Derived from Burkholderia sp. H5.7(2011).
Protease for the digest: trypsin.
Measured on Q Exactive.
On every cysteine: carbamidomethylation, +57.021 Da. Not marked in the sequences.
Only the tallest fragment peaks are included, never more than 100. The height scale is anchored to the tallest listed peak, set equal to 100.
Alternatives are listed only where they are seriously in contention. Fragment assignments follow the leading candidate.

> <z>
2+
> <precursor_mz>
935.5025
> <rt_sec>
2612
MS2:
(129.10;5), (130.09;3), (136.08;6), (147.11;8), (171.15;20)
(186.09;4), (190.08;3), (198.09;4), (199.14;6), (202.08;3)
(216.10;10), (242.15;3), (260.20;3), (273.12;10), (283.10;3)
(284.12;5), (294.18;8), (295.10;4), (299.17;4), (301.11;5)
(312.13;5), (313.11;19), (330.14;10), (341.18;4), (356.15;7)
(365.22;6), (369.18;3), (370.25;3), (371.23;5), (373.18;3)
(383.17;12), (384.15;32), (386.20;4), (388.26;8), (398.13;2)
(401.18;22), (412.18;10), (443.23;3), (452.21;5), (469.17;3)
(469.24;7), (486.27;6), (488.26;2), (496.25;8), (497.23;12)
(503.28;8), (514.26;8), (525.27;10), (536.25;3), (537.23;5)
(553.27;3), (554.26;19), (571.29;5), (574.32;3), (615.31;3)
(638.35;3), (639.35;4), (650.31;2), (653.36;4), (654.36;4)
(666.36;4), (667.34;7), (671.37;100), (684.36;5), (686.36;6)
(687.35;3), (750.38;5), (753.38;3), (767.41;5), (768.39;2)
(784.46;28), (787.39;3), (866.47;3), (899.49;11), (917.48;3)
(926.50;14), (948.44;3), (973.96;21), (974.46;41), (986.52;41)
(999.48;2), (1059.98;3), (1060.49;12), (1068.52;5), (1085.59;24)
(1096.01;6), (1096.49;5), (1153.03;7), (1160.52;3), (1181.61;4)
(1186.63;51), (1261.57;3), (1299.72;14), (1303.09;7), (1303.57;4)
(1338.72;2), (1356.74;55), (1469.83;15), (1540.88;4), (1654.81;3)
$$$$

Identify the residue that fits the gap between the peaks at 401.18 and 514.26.
The interval measures 113.08 and matches leucine or isoleucine (L/I), residue mass 113.08.

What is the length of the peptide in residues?
18 residues long.

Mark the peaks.
147.11 is y1 +K, 260.20 is y2 +L, 388.26 is y3 +Q, 503.28 is y4 +D, 574.32 is y5 +A, 671.37 is y6 +P, 784.46 is y7 +I, 899.49 is y8 +D, 986.52 is y9 +S, 1085.59 is y10 +V, 1186.63 is y11 +T, 1299.72 is y12 +L, 1356.74 is y13 +G, 1469.83 is y14 +L, 216.10 is b2 +QS, 330.14 is b3 +N, 401.18 is b4 +A, 514.26 is b5 +L, 571.29 is b6 +G, 684.36 is b7 +L, 129.10 is y1-18, 130.09 is y1-17, 370.25 is y3-18, 371.23 is y3-17, 653.36 is y6-18, 1338.72 is y13-18, 198.09 is b2-18, 312.13 is b3-18, 313.11 is b3-17, 383.17 is b4-18, 384.15 is b4-17, 496.25 is b5-18, 497.23 is b5-17, 553.27 is b6-18, 554.26 is b6-17, 666.36 is b7-18, 667.34 is b7-17, 767.41 is b8-18, 768.39 is b8-17, 866.47 is b9-18, 1181.61 is b12-18, 373.18 is a4, 486.27 is a5, 926.50 is precursor-18^2, 186.09 is int NA, 202.08 is int SN, 242.15 is int QL, 273.12 is int SNA, 284.12 is int PAD, 299.17 is int NAL, 386.20 is int SNAL, 412.18 is int PADQ, 525.27 is int PADQL

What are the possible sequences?
QSNALGLTVSDIPADQLK
Confidence in the match: near certain
Lower-ranked matches: n/a

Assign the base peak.
The peak at m/z 671.37 belongs to y6, i.e. the last 6 residues (PADQLK), charge 1+.

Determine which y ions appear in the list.
y1, y2, y3, y4, y5, y6, y7, y8, y9, y10, y11, y12, y13 and y14.

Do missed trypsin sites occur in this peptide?
Missed sites: 0.

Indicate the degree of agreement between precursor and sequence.
Theoretical m/z 935.4995; mass error +3.3 ppm.